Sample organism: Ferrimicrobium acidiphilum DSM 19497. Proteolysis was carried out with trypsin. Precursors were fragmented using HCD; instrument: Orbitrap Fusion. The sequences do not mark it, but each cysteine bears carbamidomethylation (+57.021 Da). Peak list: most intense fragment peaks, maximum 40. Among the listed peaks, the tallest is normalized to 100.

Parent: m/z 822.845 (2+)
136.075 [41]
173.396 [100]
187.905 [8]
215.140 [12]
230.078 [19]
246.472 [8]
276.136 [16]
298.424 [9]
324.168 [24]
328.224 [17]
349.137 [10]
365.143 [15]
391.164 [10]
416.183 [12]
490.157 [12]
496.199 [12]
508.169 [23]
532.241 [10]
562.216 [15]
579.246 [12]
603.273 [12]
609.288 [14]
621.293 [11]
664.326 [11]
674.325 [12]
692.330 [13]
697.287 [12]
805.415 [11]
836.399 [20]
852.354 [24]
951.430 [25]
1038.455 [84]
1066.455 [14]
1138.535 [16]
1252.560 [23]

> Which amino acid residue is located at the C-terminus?
A (alanine).

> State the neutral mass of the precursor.
1643.675 Da = 2 × (m/z − 1.00728).

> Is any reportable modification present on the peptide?
The answer is no.

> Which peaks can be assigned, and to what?
immonium Y 136.075, b_3 230.078, y_3 324.168, b_5-H2O 490.157, b_5 508.169, y_7 836.399, y_8 951.430, y_9 1038.455, y_11 1252.560

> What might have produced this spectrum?
1. DGGYDVSDYYSVHPA - 0.99

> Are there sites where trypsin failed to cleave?
Zero missed sites.